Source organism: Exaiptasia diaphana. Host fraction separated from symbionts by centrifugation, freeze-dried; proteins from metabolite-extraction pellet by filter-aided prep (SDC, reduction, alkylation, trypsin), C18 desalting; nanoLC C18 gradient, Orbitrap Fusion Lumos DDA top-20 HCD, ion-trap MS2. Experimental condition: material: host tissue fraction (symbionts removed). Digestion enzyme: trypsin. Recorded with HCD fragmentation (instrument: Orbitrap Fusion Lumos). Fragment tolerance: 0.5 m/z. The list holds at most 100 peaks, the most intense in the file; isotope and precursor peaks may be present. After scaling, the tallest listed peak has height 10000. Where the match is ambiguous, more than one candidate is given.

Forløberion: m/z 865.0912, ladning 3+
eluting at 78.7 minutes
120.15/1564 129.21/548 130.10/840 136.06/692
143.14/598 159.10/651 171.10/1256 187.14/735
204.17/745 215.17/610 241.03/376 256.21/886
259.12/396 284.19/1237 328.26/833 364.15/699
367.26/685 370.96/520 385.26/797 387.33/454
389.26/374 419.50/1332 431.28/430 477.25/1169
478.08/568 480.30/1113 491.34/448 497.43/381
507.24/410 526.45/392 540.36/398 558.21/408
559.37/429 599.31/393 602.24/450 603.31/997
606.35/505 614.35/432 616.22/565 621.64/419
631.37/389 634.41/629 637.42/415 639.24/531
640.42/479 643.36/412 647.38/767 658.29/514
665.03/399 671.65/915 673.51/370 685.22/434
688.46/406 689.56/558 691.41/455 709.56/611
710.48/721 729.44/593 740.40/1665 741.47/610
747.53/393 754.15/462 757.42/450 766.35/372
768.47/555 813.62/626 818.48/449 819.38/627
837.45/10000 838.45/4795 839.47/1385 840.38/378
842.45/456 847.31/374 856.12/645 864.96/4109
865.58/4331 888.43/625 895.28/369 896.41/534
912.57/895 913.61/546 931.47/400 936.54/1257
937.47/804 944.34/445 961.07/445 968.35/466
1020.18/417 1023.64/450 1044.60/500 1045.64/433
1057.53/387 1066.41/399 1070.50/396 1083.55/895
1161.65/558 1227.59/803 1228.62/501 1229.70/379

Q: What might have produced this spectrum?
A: {"AVITIDDVNDNGPWFVPPYFEGK": "99%"}

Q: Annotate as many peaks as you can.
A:
120.15: immonium F
130.10: y1-NH3
136.06: immonium Y
143.14: a2
159.10: immonium W
171.10: b2
187.14: y2-NH3
204.17: y2
256.21: a3
284.19: b3
367.26: b4-H2O
385.26: b4
419.50: y7 2+
480.30: y4
614.35: b12 2+
643.36: y5
740.40: y6
741.47: y6 iso1
819.38: y7-H2O
837.45: y7
838.45: y7 iso1
936.54: y8
937.47: y8 iso1
1083.55: y9
1227.59: b12
1228.62: b12 iso1